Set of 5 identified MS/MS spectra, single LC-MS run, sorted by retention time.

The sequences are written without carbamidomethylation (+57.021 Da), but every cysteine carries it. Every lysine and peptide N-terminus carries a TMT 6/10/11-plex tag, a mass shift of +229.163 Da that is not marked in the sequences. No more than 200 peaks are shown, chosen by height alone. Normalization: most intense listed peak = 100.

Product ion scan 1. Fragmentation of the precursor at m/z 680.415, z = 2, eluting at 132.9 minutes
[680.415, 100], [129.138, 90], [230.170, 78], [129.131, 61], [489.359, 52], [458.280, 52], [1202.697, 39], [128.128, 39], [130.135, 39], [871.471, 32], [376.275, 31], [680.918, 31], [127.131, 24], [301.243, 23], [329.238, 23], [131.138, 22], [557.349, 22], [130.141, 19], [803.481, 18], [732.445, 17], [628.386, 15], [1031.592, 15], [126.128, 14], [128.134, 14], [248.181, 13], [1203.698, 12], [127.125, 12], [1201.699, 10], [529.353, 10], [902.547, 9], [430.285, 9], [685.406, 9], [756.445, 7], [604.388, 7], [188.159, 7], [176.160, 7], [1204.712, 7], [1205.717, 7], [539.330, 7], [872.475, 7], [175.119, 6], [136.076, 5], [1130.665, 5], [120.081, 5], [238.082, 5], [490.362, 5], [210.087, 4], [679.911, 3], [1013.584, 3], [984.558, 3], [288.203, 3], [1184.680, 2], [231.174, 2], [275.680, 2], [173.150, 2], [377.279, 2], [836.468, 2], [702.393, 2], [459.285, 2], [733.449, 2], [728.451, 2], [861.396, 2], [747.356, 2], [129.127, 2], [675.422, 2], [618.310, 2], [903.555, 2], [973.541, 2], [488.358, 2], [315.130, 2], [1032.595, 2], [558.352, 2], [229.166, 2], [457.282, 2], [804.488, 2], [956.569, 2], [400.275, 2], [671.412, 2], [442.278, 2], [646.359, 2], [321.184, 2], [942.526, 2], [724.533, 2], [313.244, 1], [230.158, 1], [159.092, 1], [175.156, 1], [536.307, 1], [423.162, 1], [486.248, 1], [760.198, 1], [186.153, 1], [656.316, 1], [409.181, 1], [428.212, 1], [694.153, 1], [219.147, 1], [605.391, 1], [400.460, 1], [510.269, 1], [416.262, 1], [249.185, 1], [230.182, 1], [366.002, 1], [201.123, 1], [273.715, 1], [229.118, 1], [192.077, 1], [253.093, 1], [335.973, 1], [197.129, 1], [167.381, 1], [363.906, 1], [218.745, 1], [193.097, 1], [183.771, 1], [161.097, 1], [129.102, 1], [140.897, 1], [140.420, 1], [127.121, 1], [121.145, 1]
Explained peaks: y1 (376.275), y2 (489.359), y3 (604.388), y4 (675.422), y5 (732.445), y6 (803.481), y7 (902.547), y8 (1031.592), b1 (329.238), b2 (458.280), b3 (557.349), b4 (628.386), b5 (685.406), b6 (756.445), b7 (871.471), b8 (984.558), y8-H2O (1013.584), a1 (301.243), a2 (430.285), a3 (529.353), a6 (728.451), p-H2O^2 (671.412), p^2 (680.415), internal-EV-CO (201.123), internal-EV (229.118), internal-AGAD (315.130), whole tag (230.170), tag reporter (126.128), tag reporter (127.121), tag reporter (127.125), tag reporter (127.131), tag reporter (128.128), tag reporter (128.134), tag reporter (129.127), tag reporter (129.131), tag reporter (129.138), tag reporter (130.135), tag reporter (130.141), tag reporter (131.138), whole tag isotope (231.174), y1 isotope (377.279), b2 isotope (459.285), y2 isotope (490.362), b3 isotope (558.352), y3 isotope (605.391), p^2 isotope (680.918), y5 isotope (733.449), y6 isotope (804.488), b7 isotope (872.475), y7 isotope (903.555), y8 isotope (1032.595)
Top candidate: VEVAGADLK
Reliability: very high, 99%
Mods: only the fixed ones
Molecular formula: C55[13C]8H108N12[15N]2O18
Share of listed intensity explained: 81%
Cleavages seen: 8 of 8
Species: Homo sapiens
Neutral mass: 1358.815 Da

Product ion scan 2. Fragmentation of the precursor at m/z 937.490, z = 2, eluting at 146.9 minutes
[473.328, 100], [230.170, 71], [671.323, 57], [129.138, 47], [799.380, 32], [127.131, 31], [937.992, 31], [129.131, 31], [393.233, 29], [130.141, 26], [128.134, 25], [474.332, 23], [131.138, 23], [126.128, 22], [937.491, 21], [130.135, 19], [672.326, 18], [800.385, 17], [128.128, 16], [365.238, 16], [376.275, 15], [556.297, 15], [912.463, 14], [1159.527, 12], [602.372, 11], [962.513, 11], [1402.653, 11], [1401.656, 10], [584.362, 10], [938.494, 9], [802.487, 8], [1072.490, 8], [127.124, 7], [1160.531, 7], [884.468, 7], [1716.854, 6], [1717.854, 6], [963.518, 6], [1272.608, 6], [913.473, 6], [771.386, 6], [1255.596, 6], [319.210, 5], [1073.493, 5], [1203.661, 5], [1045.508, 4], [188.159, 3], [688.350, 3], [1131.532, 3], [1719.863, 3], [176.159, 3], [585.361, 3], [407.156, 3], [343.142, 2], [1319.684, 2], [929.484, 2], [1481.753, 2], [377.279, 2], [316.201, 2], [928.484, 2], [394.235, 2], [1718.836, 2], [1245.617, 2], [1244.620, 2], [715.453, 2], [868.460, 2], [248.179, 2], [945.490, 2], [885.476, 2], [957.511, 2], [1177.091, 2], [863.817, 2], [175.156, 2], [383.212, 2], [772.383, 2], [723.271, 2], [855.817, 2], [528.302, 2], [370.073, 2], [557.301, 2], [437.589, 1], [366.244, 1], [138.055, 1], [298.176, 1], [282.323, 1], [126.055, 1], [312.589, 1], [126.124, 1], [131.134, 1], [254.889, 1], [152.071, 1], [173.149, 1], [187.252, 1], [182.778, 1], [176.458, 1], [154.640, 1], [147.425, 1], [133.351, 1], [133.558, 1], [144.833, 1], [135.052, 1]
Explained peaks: y1 (376.275), y2 (473.328), y3 (602.372), y4 (715.453), y5 (802.487), y6 (962.513), y8 (1203.661), y10 (1481.753), b1 (393.233), b2 (556.297), b3 (671.323), b4 (799.380), b5 (912.463), b6 (1072.490), b7 (1159.527), b8 (1272.608), b9 (1401.656), y3-H2O (584.362), y6-NH3 (945.490), b8-NH3 (1255.596), a1 (365.238), a2 (528.302), a4 (771.386), a5 (884.468), a7 (1131.532), a8 (1244.620), p-H2O^2 (928.484), p^2 (937.491), internal-YDQ (407.156), whole tag (230.170), tag reporter (126.124), tag reporter (126.128), tag reporter (127.124), tag reporter (127.131), tag reporter (128.128), tag reporter (128.134), tag reporter (129.131), tag reporter (129.138), tag reporter (130.135), tag reporter (130.141), tag reporter (131.134), tag reporter (131.138), a1 isotope (366.244), y1 isotope (377.279), b1 isotope (394.235), y2 isotope (474.332), b2 isotope (557.301), y3-H2O isotope (585.361), b3 isotope (672.326), a4 isotope (772.383), b4 isotope (800.385), a5 isotope (885.476), b5 isotope (913.473), p^2 isotope (937.992), p^2 2nd isotope (938.494), y6 isotope (963.518), b6 isotope (1073.493), b7 isotope (1160.531), a8 isotope (1245.617), b9 isotope (1402.653)
Top candidate: YYDQICSIEPK
Reliability: very high, 99%
Mods: only the fixed ones
Molecular formula: C79[13C]8H134N16[15N]2O25S
Share of listed intensity explained: 91%
Cleavages seen: 10 of 10
Species: Homo sapiens
Neutral mass: 1872.965 Da

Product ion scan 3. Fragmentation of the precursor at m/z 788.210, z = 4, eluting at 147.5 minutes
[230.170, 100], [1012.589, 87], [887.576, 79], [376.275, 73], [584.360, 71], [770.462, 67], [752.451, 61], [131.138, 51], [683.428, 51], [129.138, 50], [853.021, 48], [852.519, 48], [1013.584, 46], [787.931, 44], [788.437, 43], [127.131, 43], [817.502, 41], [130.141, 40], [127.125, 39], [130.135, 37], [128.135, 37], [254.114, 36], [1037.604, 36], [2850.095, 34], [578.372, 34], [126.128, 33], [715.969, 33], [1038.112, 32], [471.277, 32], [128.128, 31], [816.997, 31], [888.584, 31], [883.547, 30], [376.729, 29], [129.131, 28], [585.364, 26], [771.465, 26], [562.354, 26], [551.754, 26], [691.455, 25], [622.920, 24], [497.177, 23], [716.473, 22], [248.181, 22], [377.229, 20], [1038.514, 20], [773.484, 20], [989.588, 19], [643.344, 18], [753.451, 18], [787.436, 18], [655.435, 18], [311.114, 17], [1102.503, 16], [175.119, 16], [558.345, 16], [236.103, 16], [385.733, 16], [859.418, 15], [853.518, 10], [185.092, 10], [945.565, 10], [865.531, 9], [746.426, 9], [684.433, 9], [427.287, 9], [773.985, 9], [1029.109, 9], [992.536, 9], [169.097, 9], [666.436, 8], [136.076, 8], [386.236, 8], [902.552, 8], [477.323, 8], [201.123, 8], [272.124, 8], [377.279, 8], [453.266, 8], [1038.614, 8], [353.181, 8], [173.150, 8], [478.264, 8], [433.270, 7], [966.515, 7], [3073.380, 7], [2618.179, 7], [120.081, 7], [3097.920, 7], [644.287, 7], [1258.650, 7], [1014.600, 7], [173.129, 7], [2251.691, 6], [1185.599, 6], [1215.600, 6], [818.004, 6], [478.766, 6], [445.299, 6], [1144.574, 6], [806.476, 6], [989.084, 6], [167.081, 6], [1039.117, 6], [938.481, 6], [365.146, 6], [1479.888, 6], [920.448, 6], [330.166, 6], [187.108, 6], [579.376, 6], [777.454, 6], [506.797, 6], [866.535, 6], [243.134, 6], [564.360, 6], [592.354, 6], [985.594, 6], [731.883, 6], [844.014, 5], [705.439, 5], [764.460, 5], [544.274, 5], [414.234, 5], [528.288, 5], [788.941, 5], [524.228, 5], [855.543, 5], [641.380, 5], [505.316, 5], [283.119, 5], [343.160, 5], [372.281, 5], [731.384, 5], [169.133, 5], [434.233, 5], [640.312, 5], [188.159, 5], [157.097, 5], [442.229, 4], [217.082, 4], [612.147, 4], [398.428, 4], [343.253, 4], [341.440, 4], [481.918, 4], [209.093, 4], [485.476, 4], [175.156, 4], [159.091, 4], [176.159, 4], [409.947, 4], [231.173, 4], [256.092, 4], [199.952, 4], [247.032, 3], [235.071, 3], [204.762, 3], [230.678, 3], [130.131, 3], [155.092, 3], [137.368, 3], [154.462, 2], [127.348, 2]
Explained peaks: y1 (376.275), y2 (477.323), y3 (578.372), y4 (691.455), y6 (887.576), y7^2 (622.920), y8^2 (666.436), y9^2 (715.969), y10^2 (773.484), y11^2 (816.997), y12^2 (852.519), y14^2 (945.565), y15^2 (989.084), y16^2 (1037.604), b3-CH4SO (471.277), b4-CH4SO (584.360), b5-CH4SO (683.428), b6-CH4SO (770.462), b7-CH4SO (883.547), b8-CH4SO (1012.589), internal-PSS-H2O (254.114), internal-PSS (272.124), internal-SLE (330.166), internal-PSSVA (442.229), whole tag (230.170), tag reporter (126.128), tag reporter (127.125), tag reporter (127.131), tag reporter (128.128), tag reporter (128.135), tag reporter (129.131), tag reporter (129.138), tag reporter (130.131), tag reporter (130.135), tag reporter (130.141), tag reporter (131.138), whole tag isotope (231.173), y1 isotope (377.279), y3 isotope (579.376), b4-CH4SO isotope (585.364), b5-CH4SO isotope (684.433), y9^2 isotope (716.473), b6-CH4SO isotope (771.465), y10^2 isotope (773.985), y11^2 isotope (817.502), y11^2 2nd isotope (818.004), y12^2 isotope (853.021), y12^2 2nd isotope (853.518), y6 isotope (888.584), b8-CH4SO isotope (1013.584), y16^2 isotope (1038.112), y16^2 2nd isotope (1038.614), y16^2 3rd isotope (1039.117)
Top candidate: M[Oxidation]GTLVSLEPSSVASDVSKPVLTTK
Reliability: high, 90%
Mods: oxidation on M1
Molecular formula: C130[13C]12H244N29[15N]3O44S
Share of listed intensity explained: 61%
Cleavages seen: 14 of 23
Species: Homo sapiens
Neutral mass: 3148.811 Da
Further peaks fit a co-eluting peptide: GPCVSENELGVGGTSQWK/3 at m/z 788.41, with b3 (544.274), y2 (562.354), b4 (643.344), b6 (859.418), y7 (992.536), b8 (1102.503)

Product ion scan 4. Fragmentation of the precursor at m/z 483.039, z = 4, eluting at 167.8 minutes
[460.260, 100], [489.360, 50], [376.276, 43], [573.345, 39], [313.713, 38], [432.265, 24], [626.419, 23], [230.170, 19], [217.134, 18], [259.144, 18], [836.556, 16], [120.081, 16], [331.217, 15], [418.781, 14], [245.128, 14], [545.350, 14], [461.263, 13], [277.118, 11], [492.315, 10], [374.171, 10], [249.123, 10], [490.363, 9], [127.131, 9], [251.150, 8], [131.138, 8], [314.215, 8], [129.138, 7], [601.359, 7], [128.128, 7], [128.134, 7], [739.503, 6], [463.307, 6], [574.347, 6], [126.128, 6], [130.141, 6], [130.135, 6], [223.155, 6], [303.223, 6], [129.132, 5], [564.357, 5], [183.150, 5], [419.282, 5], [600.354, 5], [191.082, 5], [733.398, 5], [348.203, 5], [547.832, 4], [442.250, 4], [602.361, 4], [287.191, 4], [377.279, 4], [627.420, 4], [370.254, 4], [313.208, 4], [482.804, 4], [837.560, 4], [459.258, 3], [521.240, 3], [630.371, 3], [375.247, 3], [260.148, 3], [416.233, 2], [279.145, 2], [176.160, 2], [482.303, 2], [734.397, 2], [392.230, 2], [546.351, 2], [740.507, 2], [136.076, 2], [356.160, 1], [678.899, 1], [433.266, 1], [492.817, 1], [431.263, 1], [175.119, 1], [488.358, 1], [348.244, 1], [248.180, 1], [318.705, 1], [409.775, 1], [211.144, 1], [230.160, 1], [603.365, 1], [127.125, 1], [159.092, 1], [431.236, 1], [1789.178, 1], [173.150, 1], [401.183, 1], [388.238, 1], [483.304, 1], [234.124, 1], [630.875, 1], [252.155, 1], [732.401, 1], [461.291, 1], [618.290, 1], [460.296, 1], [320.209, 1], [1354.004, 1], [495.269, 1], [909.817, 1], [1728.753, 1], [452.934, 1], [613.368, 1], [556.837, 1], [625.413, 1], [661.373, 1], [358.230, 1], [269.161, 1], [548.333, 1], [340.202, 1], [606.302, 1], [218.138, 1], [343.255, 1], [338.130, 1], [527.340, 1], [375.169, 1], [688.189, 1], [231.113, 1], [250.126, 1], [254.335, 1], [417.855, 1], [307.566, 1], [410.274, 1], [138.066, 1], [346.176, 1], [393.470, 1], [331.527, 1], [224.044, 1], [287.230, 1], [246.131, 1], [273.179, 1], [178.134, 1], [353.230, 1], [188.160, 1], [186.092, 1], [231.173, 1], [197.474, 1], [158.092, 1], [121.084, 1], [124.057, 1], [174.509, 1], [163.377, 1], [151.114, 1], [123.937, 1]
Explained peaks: y1 (376.276), y2 (489.360), y3 (626.419), y3^2 (313.713), y4 (739.503), y4^2 (370.254), y5 (836.556), y5^2 (418.781), y6^2 (492.315), y7^2 (556.837), y8^2 (630.371), y9^2 (678.899), y9^3 (452.934), b1 (331.217), b2 (460.260), b3 (573.345), y7-H2O^2 (547.832), b2-H2O (442.250), a1 (303.223), a2 (432.265), a3 (545.350), internal-IP-CO (183.150), internal-IP (211.144), internal-PF-CO (217.134), internal-LH-CO (223.155), internal-PF (245.128), internal-FE-CO (249.123), internal-LH (251.150), internal-FE (277.118), internal-PLH (348.203), internal-PFE-H2O (356.160), internal-PFE (374.171), internal-FPLH (495.269), internal-PFEF (521.240), internal-PFEFP (618.290), imm F (120.081), whole tag (230.170), tag reporter (126.128), tag reporter (127.125), tag reporter (127.131), tag reporter (128.128), tag reporter (128.134), tag reporter (129.132), tag reporter (129.138), tag reporter (130.135), tag reporter (130.141), tag reporter (131.138), imm F isotope (121.084), internal-PF-CO isotope (218.138), whole tag isotope (231.173), internal-PF isotope (246.131), internal-FE-CO isotope (250.126), internal-LH isotope (252.155), y3^2 isotope (314.215), y1 isotope (377.279), y5^2 isotope (419.282), a2 isotope (433.266), b2 isotope (461.263), y2 isotope (490.363), y6^2 isotope (492.817), a3 isotope (546.351), y7-H2O^2 isotope (548.333), b3 isotope (574.347), y3 isotope (627.420), y8^2 isotope (630.875), y4 isotope (740.507), y5 isotope (837.560)
Top candidate: TEIPFEFPLHLK
Reliability: very high, 99%
Mods: only the fixed ones
Molecular formula: C88[13C]8H147N17[15N]2O22
Share of listed intensity explained: 83%
Cleavages seen: 11 of 11
Species: Homo sapiens
Neutral mass: 1928.127 Da

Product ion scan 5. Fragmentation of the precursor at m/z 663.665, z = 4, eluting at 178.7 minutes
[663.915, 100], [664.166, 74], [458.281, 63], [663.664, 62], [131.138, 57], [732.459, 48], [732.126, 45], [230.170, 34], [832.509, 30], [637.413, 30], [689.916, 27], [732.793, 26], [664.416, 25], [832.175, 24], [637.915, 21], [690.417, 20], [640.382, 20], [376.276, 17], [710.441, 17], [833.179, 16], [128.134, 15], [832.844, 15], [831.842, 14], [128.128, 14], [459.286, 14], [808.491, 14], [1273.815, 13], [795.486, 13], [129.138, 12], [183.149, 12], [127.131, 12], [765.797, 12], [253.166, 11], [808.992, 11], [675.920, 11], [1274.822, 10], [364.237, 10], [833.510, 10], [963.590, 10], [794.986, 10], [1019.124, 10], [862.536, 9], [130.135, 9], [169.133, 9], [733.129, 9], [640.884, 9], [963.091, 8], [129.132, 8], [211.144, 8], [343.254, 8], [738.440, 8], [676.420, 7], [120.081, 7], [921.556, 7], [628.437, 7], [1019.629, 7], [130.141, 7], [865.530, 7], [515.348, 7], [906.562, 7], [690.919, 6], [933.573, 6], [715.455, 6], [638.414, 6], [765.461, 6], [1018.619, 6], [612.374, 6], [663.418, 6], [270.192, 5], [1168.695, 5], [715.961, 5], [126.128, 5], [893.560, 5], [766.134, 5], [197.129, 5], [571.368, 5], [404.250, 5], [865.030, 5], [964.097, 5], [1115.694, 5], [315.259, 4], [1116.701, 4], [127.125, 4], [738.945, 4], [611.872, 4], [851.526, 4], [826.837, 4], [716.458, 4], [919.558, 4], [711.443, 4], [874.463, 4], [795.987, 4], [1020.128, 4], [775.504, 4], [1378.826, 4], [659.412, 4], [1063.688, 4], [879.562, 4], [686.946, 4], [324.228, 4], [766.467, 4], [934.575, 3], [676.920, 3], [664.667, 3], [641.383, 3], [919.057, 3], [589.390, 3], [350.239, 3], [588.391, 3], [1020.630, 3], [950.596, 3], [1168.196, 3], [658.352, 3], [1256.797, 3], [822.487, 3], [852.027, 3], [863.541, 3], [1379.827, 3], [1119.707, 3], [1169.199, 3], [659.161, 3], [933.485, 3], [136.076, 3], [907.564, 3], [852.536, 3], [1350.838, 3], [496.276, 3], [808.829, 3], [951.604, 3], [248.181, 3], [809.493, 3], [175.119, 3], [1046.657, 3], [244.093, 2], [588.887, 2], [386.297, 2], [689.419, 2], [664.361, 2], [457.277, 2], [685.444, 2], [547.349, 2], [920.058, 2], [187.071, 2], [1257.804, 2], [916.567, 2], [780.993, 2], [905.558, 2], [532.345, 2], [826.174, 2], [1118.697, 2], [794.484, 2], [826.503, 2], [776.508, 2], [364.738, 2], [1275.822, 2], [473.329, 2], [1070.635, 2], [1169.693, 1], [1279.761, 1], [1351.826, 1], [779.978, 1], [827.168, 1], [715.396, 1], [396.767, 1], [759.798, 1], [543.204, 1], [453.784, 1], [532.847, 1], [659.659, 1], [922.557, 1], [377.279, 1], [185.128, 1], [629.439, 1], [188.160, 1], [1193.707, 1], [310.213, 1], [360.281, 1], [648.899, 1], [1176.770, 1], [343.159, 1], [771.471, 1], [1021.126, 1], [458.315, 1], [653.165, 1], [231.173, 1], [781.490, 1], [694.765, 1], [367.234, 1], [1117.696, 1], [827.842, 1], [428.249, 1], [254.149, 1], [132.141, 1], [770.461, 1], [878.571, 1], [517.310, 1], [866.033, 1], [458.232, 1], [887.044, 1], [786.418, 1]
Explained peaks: y1 (376.276), y4^2 (396.767), y5 (879.562), y6 (950.596), y7 (1063.688), y7^2 (532.345), y8 (1176.770), y9 (1273.815), y9^2 (637.413), y10^2 (686.946), y11^2 (715.455), y12^2 (779.978), y13^2 (808.491), y14^2 (865.030), y16^2 (963.091), y18^3 (732.126), y19^3 (770.461), b1 (343.254), b2 (458.281), b3 (571.368), b4^2 (364.237), b8^2 (547.349), b9^2 (611.872), b10 (1279.761), b10^2 (640.382), b11 (1378.826), b11^2 (689.916), b12^2 (738.440), b13^2 (794.986), b14^2 (851.526), b15^2 (887.044), y2-NH3 (515.348), y3-NH3 (628.437), y4-NH3 (775.504), y5-NH3 (862.536), y6-NH3 (933.573), y7-NH3 (1046.657), y9-NH3 (1256.797), y12-NH3^2 (771.471), y15-H2O^2 (905.558), b4-NH3 (710.441), b5-NH3^2 (404.250), b6-NH3 (906.562), b6-NH3^2 (453.784), b16-H2O^2 (921.556), a1 (315.259), a11 (1350.838), p-H2O^4 (659.161), p-NH3^4 (659.412), p^4 (663.664), internal-PV-CO (169.133), internal-PI-CO (183.149), internal-LA (185.128), internal-GE (187.071), internal-PV (197.129), internal-PI (211.144), internal-GEG (244.093), internal-GVP (254.149), internal-LR (270.192), internal-PVL (310.213), internal-PIL (324.228), internal-GEGV (343.159), internal-PVLG (367.234), internal-PVLGE (496.276), imm F (120.081), whole tag (230.170), tag reporter (126.128), tag reporter (127.125), tag reporter (127.131), tag reporter (128.128), tag reporter (128.134), tag reporter (129.132), tag reporter (129.138), tag reporter (130.135), tag reporter (130.141), tag reporter (131.138), tag reporter isotope (132.141), whole tag isotope (231.173), b4^2 isotope (364.738), y1 isotope (377.279), b2 isotope (459.286), y7^2 isotope (532.847), b9^2 isotope (612.374), y3-NH3 isotope (629.439), y9^2 isotope (637.915), y9^2 2nd isotope (638.414), b10^2 isotope (640.884), b10^2 2nd isotope (641.383), p-NH3^4 isotope (659.659), p^4 isotope (663.915), p^4 2nd isotope (664.166), p^4 3rd isotope (664.416), b11^2 isotope (690.417), b11^2 2nd isotope (690.919), b4-NH3 isotope (711.443), y11^2 isotope (715.961), y11^2 2nd isotope (716.458), y18^3 isotope (732.459), y18^3 2nd isotope (732.793), y18^3 3rd isotope (733.129), b12^2 isotope (738.945), y4-NH3 isotope (776.508), b13^2 isotope (795.486), b13^2 2nd isotope (795.987), y13^2 isotope (808.992), y13^2 2nd isotope (809.493), b14^2 isotope (852.027), b14^2 2nd isotope (852.536), y5-NH3 isotope (863.541), y14^2 isotope (865.530), y14^2 2nd isotope (866.033), b6-NH3 isotope (907.564), y6-NH3 isotope (934.575), y6 isotope (951.604), y16^2 isotope (963.590), y16^2 2nd isotope (964.097), y9-NH3 isotope (1257.804), y9 isotope (1274.822), y9 2nd isotope (1275.822), b11 isotope (1379.827)
Top candidate: IDLRPVLGEGVPILASFLRK
Reliability: very high, 99%
Mods: only the fixed ones
Molecular formula: C118[13C]8H213N29[15N]2O30
Share of listed intensity explained: 78%
Cleavages seen: 16 of 19
Species: Homo sapiens
Neutral mass: 2650.631 Da

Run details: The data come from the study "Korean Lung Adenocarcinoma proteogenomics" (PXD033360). The sample was obtained from Homo sapiens. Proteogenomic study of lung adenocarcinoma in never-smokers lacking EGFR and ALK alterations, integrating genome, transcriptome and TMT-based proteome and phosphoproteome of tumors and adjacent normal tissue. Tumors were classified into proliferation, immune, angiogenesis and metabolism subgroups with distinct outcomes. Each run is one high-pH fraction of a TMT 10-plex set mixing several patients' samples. Recorded for this sample: material: lung tissue; clinical group: never-smoker lung adenocarcinoma without EGFR or ALK alteration; extract: tryptic peptides, high-pH reversed-phase fraction, global proteome; fraction: 14. The peptides result from digestion with trypsin. Peptides were fragmented with HCD and the spectra were recorded on Q Exactive.